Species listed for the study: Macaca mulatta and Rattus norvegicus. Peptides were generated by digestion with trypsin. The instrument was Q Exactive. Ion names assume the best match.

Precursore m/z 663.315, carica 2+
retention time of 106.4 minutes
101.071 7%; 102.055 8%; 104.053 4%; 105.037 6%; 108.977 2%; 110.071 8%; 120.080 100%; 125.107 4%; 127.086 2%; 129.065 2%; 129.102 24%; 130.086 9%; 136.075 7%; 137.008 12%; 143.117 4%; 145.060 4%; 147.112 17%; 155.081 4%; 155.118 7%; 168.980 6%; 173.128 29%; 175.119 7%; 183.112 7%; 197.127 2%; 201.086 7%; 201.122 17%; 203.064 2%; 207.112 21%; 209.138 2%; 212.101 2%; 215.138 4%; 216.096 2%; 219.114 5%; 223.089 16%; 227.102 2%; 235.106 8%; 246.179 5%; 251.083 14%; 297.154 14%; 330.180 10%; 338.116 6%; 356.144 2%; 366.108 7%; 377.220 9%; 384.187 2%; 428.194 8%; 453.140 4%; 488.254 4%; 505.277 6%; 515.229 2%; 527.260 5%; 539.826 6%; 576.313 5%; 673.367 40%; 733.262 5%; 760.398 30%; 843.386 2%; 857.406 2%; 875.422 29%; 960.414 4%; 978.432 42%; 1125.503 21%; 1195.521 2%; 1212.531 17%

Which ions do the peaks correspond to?
imm. Q (101.071); imm. M (104.053); imm. F (120.080); y1-H2O+ (129.102); y1-NH3+ (130.086); y1+ (147.112); a2+ (173.128); b2-H2O+ (183.112); b2+ (201.122); DS internal (203.064); SF-CO internal (207.112); FC-CO internal (223.089); SF internal (235.106); y2+ (246.179); FC internal (251.083); PAQ internal (297.154); b3-H2O+ (330.180); SFC internal (338.116); FCD internal (366.108); y3+ (377.220); SPAQ internal (384.187); PAQM internal (428.194); SFCD internal (453.140); y4-NH3+ (488.254); y4+ (505.277); PAQMV internal (527.260); y5+ (576.313); y6+ (673.367); y7+ (760.398); y8-H2O+ (857.406); y8+ (875.422); y9-H2O+ (960.414); y9+ (978.432); y10+ (1125.503); y11+ (1212.531)

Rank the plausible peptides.
  LSFCDSPAQMVK (prob. 0.99)